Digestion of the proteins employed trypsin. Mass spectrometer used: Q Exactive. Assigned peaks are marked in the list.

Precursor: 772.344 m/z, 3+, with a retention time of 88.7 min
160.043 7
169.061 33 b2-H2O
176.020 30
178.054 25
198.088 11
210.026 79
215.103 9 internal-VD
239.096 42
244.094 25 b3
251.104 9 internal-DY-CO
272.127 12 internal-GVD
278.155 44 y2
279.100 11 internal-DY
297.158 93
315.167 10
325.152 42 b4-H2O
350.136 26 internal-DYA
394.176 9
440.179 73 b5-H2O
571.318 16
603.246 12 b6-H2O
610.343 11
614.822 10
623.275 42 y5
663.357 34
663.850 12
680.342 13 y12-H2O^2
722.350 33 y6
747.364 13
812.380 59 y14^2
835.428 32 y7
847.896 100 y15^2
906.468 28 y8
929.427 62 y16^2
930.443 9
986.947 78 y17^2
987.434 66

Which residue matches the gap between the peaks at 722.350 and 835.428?
Observed difference: 113.078. Matching residue: leucine or isoleucine (L/I). Residue mass: 113.084.

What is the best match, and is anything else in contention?
EGGVDYAMDDNNKALVTDEMK
Posterior probability: 99%

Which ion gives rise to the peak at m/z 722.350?
At m/z 722.350: y6, corresponding to the last 6 residues (VTDEMK), charge 1+.

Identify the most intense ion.
Peak m/z 847.896 -> y15^2: the last 15 residues (AMDDNNKALVTDEMK), charge 2+.